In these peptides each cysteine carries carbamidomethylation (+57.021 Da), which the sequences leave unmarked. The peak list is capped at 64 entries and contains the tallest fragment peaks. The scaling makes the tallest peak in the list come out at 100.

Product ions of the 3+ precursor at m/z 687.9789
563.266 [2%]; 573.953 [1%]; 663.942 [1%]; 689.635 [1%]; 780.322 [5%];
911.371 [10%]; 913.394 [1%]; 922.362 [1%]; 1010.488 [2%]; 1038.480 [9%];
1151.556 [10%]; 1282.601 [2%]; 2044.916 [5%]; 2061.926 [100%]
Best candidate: AHEHIFGM[Oxidation]VLMNDW[Dioxidation]SAR [35%]
Ions assigned: precursor = 2061.926; b10 = 1151.556; y7 = 911.371; b9 = 1038.480; y6 = 780.322; b11 = 1282.601; a9 = 1010.488

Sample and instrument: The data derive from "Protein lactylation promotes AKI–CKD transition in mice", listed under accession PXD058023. This one is from Mus musculus. The sample: material: kidney. The digest was prepared with trypsin. The peptides were measured on timsTOF Pro. The software merged each recognised isotope cluster into one peak at charge 1.